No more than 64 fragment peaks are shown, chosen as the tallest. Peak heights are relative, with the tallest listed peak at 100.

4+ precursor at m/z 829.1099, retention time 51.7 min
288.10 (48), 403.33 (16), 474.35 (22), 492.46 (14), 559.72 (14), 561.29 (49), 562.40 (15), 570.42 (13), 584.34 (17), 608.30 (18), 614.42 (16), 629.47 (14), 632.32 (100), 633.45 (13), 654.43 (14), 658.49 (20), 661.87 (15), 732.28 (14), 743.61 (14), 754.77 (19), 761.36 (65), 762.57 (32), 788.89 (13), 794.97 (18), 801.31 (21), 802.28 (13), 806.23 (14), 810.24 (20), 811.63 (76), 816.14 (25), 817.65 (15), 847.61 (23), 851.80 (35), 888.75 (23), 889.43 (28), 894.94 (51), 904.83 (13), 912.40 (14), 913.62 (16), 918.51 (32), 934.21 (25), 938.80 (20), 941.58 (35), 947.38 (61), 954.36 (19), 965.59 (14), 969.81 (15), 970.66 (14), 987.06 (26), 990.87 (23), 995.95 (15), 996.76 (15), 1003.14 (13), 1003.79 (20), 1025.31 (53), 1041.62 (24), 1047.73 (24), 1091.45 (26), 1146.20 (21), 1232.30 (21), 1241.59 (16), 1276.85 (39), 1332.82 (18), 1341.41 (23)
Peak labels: 288.10 -> y2, 403.33 -> y3, 474.35 -> y4, 561.29 -> y5, 632.32 -> y6, 761.36 -> y7, 889.43 -> y9, 810.24 -> y15 2+, 938.80 -> y17 2+, 995.95 -> y18 2+, 1047.73 -> y29 3+, 661.87 -> b13 2+, 847.61 -> b16 2+, 904.83 -> b17 2+, 1091.45 -> b20 2+, 1276.85 -> b24 2+, 987.06 -> y18-H2O 2+, 562.40 -> y5 isotope, 633.45 -> y6 isotope
Best hit: TAMSTPHVAEPAENEQDEQDENGAEASADLR picked at isotope +1 [65%] or TAMSTPHVAEPAEN(deam)EQDEQDENGAEASADLR [10%] or TAMSTPHVAEPAENEQDEQDEN(deam)GAEASADLR [5%] or anything else [20%]
Organism: Homo sapiens
Neutral mass: 3312.410 Da (M+1 peak)

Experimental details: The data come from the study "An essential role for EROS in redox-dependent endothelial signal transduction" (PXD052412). Derived from Homo sapiens. Conditions of this sample: strain: HUVEC; material: cells. The proteins were cleaved with trypsin. The peptide ions were fragmented by CID; the mass spectrometer was LTQ Orbitrap Elite. Low-resolution MS/MS; allow 0.5 m/z on fragment masses.